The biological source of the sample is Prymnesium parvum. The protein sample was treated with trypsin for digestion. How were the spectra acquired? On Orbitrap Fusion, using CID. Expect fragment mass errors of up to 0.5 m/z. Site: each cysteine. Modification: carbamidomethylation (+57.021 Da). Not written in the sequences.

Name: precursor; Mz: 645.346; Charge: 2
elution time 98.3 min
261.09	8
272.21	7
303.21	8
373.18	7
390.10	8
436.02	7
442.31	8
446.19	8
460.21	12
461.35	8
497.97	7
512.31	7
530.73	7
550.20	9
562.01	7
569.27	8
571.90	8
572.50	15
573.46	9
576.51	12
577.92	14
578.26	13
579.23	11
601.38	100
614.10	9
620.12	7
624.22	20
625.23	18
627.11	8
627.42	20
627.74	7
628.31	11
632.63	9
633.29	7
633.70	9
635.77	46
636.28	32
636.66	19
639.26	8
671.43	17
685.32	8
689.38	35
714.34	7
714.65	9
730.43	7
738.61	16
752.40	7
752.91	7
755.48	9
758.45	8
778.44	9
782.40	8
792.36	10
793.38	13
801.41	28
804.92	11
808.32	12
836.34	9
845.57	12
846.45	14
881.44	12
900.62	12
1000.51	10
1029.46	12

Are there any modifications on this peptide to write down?
Modifications to report: none.

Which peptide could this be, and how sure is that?
LFEVSLPMTPR
Assignment confidence: high, 99%
Lower-ranked matches: none found

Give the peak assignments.
261.09 [b2] | 272.21 [y2] | 373.18 [y3] | 390.10 [b3] | 576.51 [b5] | 601.38 [y5] | 636.28 [prec-H2O^2+] | 671.43 [b6-H2O] | 689.38 [b6] | 714.65 [y6] | 801.41 [y7] | 900.62 [y8] | 1000.51 [b9-H2O] | 1029.46 [y9]

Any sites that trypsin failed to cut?
No, none.

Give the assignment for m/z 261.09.
m/z 261.09, ion b2, the first 2 residues (LF), charge 1+.

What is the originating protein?
UDENN domain-containing protein (AB1Y20_017353, A0AB34JNW6), residues 606 to 616.

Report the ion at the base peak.
m/z 601.38 is assigned as y5, that is, the last 5 residues (PMTPR), charge 1+.